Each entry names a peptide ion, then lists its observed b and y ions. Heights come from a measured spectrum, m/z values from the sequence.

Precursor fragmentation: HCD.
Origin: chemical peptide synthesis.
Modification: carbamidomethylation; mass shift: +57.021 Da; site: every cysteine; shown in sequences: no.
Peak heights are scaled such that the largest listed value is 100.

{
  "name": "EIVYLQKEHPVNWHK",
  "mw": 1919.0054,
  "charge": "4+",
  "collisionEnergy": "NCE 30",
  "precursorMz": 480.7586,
  "mz": [147.113, 243.134, 284.172, 342.202, 390.711, 459.241, 470.251, 472.590, 484.261, 523.762, 526.944, 559.967, 584.294, 587.809, 651.839, 683.362, 708.381, 780.415, 789.912, 917.474, 1046.517],
  "RelativeIntensity": [26, 3, 17, 2, 60, 6, 8, 35, 3, 7, 100, 62, 23, 36, 39, 12, 80, 46, 38, 9, 11],
  "assignment": ["y1+", "b2+", "y2+", "b3+", "y6++", "y7++", "y3+", "y11+++", "b12+++", "y8++", "y12+++", "y13+++", "y4+", "y9++", "y10++", "y5+", "y11++", "y6+", "y12++", "y7+", "y8+"]
}

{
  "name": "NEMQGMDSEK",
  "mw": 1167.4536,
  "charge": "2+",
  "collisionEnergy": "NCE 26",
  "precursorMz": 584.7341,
  "mz": [147.113, 244.093, 276.155, 363.187, 375.133, 463.191, 478.214, 609.255, 666.276, 794.335, 925.375],
  "RelativeIntensity": [12, 66, 3, 11, 24, 10, 13, 3, 74, 44, 100],
  "assignment": ["y1+", "b2+", "y2+", "y3+", "b3+", "y8++", "y4+", "y5+", "y6+", "y7+", "y8+"]
}

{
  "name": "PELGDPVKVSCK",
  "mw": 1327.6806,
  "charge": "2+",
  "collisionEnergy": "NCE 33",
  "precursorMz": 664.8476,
  "mz": [147.113, 227.103, 307.143, 340.187, 394.175, 493.244, 512.235, 551.800, 616.321, 621.339, 817.460, 836.451, 932.487, 989.508, 1102.593, 1231.635],
  "RelativeIntensity": [23, 100, 9, 13, 24, 22, 41, 20, 21, 26, 78, 6, 13, 30, 41, 11],
  "assignment": ["y1+", "b2+", "y2+", "b3+", "y3+", "y4+", "b5+", "y10++", "y11++", "y5+", "y7+", "b8+", "y8+", "y9+", "y10+", "y11+"]
}

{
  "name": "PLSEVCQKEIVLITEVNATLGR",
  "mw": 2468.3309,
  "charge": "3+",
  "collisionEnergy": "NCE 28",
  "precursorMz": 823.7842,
  "mz": [175.119, 211.144, 232.140, 298.176, 345.224, 427.219, 446.272, 471.739, 480.759, 517.309, 526.287, 536.261, 592.803, 631.352, 642.337, 686.318, 698.879, 730.421, 755.421, 805.945, 814.376, 859.463, 870.466, 920.000, 942.471, 960.511, 972.533, 1012.540, 1071.514, 1073.595, 1130.104, 1184.598, 1186.646, 1186.679, 1283.666, 1396.750, 1509.834],
  "RelativeIntensity": [3, 12, 8, 4, 7, 8, 14, 2, 3, 13, 21, 27, 38, 43, 42, 6, 53, 47, 18, 14, 10, 42, 6, 2, 7, 100, 4, 5, 6, 42, 11, 10, 30, 30, 13, 8, 2],
  "assignment": ["y1+", "b2+", "y2+", "b3+", "y3+", "b4+", "y4+", "b8++", "y9++", "y5+", "b5+", "b9++", "b10++", "y6+", "b11++", "b6+", "b12++", "y7+", "b13++", "b14++", "b7+", "y8+", "b15++", "b16++", "b8+", "y9+", "y17++", "b18++", "b9+", "y10+", "y20++", "b10+", "y21++", "y11+", "b11+", "b12+", "b13+"]
}

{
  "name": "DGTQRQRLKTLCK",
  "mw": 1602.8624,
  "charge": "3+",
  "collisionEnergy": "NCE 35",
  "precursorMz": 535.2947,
  "mz": [147.113, 173.056, 307.143, 420.228, 421.715, 521.275, 542.305, 592.828, 649.370, 649.370, 665.890, 729.386],
  "RelativeIntensity": [100, 7, 53, 9, 13, 13, 9, 19, 79, 79, 8, 52],
  "assignment": ["y1+", "b2+", "y2+", "y3+", "b7++", "y4+", "b9++", "b10++", "y5+", "b11++", "y10++", "b12++"]
}

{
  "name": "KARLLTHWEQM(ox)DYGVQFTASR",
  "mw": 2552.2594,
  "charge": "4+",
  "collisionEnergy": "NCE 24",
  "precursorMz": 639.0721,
  "mz": [175.119, 262.151, 333.188, 355.185, 434.236, 509.258, 581.304, 582.619, 705.869, 709.363, 763.383, 844.914, 865.453, 873.425, 922.959, 986.989],
  "RelativeIntensity": [31, 10, 22, 12, 42, 20, 75, 24, 11, 70, 50, 20, 20, 100, 43, 19],
  "assignment": ["y1+", "y2+", "y3+", "y6++", "y4+", "b12+++", "y5+", "b14+++", "b11++", "y6+", "b12++", "b13++", "y8+", "b14++", "b15++", "b16++"]
}

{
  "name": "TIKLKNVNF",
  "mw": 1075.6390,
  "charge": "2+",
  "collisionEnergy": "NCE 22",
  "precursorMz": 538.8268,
  "mz": [166.086, 215.139, 280.129, 343.234, 379.198, 399.266, 431.761, 456.287, 488.303, 493.241, 584.413, 621.336, 698.456, 734.420, 797.524, 862.515, 911.567],
  "RelativeIntensity": [7, 35, 24, 7, 4, 3, 100, 39, 6, 7, 8, 16, 6, 35, 22, 59, 5],
  "assignment": ["y1+", "b2+", "y2+", "b3+", "y3+", "b7++", "y7++", "b8++", "y8++", "y4+", "b5+", "y5+", "b6+", "y6+", "b7+", "y7+", "b8+"]
}